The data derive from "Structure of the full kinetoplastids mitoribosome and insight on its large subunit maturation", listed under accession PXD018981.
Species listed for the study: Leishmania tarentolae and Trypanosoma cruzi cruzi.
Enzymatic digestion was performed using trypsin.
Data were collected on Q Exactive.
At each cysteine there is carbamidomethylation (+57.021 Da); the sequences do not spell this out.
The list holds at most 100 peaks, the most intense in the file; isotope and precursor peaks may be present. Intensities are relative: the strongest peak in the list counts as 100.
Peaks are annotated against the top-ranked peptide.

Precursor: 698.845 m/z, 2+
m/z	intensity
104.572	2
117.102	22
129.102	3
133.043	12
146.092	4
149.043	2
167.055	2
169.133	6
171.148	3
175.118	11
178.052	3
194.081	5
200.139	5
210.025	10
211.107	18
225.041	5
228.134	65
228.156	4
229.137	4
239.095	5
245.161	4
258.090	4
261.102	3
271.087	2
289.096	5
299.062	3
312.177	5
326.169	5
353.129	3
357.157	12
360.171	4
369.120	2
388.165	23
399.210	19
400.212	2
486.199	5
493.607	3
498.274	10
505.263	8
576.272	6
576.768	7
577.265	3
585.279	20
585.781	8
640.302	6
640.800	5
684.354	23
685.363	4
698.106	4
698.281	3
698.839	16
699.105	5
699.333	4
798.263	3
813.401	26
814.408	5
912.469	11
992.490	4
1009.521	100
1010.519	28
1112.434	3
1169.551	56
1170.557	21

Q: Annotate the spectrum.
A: y8 at 1009.521, b2 at 228.134, y9 at 1169.551, y8 M+1 at 1010.519, y6 at 813.401, b3 at 388.165, y5 at 684.354, y9 M+1 at 1170.557, y9^2 at 585.279, y3 at 399.210, b2-NH3 at 211.107, parent^2 at 698.839, int CPV at 357.157, imm. C(cam) at 133.043, y1 at 175.118, y7 at 912.469, y4 at 498.274, y8^2 at 505.263, y9^2 M+1 at 585.781, y9-NH3^2 at 576.768, y9-H2O^2 at 576.272, y10-H2O^2 at 640.302, y2 at 312.177, int CPVE at 486.199, int PVE at 326.169, int QC at 289.096, y6 M+1 at 814.408, y10-H2O^2 M+1 at 640.800, a2 at 200.139, b2 M+1 at 229.137, a3 at 360.171, int CP at 258.090, y5 M+1 at 685.363, y8-NH3 at 992.490, y9-NH3^2 M+1 at 577.265, int QC-CO at 261.102, y3 M+1 at 400.212

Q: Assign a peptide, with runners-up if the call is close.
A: VQCPVEWVSHR (confidence 99%)

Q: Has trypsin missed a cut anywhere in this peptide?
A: No site was missed.

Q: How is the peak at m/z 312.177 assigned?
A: The ion observed at m/z 312.177 is y2. It represents the last 2 residues (HR), charge 1+.

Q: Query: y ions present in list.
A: y1, y2, y3, y4, y5, y6, y7, y8 and y9.